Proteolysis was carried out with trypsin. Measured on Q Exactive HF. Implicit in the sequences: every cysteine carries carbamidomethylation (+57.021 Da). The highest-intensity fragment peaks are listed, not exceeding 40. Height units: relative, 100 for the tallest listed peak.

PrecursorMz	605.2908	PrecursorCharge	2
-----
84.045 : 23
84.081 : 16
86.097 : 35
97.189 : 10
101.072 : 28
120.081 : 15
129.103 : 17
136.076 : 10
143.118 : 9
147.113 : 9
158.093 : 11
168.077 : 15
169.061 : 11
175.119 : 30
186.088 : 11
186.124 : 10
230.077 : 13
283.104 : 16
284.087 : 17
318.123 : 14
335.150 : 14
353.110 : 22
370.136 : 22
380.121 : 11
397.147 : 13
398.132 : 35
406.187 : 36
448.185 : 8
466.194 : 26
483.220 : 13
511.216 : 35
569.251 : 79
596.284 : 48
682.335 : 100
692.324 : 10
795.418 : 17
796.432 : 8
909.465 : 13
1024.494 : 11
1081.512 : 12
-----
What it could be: {"EGNNILYACR": 0.99}
PTMs: only the fixed ones
Chemical formula: C50H80N16O17S
Mass error: +5.2 ppm
Neutral mass: 1208.567 Da
Residues whose order the peaks leave open: E1-N3
Annotated peaks: 175.12 = y_1 +R; 335.15 = y_2 +C; 406.19 = y_3 +A; 569.25 = y_4 +Y; 682.34 = y_5 +L; 795.42 = y_6 +I; 909.47 = y_7 +N; 158.09 = y_1-NH3; 318.12 = y_2-NH3; 169.06 = b_2-H2O; 283.10 = b_3-H2O; 284.09 = b_3-NH3; 397.15 = b_4-H2O; 398.13 = b_4-NH3; 511.22 = b_5-NH3; 596.28 = precursor-H2O++; 84.05 = E-H2O immonium; 86.10 = L/I immonium; 136.08 = Y immonium